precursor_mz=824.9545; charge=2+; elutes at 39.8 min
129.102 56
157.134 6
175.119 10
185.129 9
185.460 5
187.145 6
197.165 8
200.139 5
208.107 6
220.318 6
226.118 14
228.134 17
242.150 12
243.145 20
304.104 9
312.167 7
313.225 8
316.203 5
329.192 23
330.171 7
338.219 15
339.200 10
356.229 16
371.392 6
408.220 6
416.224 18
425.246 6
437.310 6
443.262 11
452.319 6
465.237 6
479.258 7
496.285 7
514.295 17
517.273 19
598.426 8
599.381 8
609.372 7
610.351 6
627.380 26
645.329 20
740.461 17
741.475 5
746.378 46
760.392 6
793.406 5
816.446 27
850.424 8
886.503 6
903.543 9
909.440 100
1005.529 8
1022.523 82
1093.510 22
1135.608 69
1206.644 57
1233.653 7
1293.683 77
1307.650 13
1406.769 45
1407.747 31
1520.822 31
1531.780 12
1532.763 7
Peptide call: KNLSALLYTQTSPGR, confident
Theoretical neutral mass: 1647.8944 Da
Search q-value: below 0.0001
Neutral mass: 1647.894 Da
Assigned peaks:
175.12  y(1)+ +R
329.19  y(3)+ +PG
416.22  y(4)+ +S
517.27  y(5)+ +T
645.33  y(6)+ +Q
746.38  y(7)+ +T
909.44  y(8)+ +Y
1022.52  y(9)+ +L
1135.61  y(10)+ +L
1206.64  y(11)+ +A
1293.68  y(12)+ +S
1406.77  y(13)+ +L
243.15  b(2)+ +KN
356.23  b(3)+ +L
443.26  b(4)+ +S
514.30  b(5)+ +A
627.38  b(6)+ +L
740.46  b(7)+ +L
312.17  y(3)-NH3+
226.12  b(2)-NH3+
338.22  b(3)-H2O+
339.20  b(3)-NH3+
425.25  b(4)-H2O+
496.29  b(5)-H2O+
609.37  b(6)-H2O+
610.35  b(6)-NH3+
886.50  b(8)-NH3+
816.45  precursor-NH3++
157.13  internal AL-CO
185.13  internal AL
200.14  internal NL-CO
228.13  internal NL

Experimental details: The sample was taken from Maribacter sp. MAR_2009_72. The sample: strain: MAR_2009_72 (DSM 29384); material: cells; medium: HaHa_100V with 0.3 g/L casamino acids; treatment: galactose; dose: 2 g/L; time: harvest at OD600 0.25. Peptides were produced with trypsin as the protease. How were the spectra acquired? On Q Exactive HF, using HCD.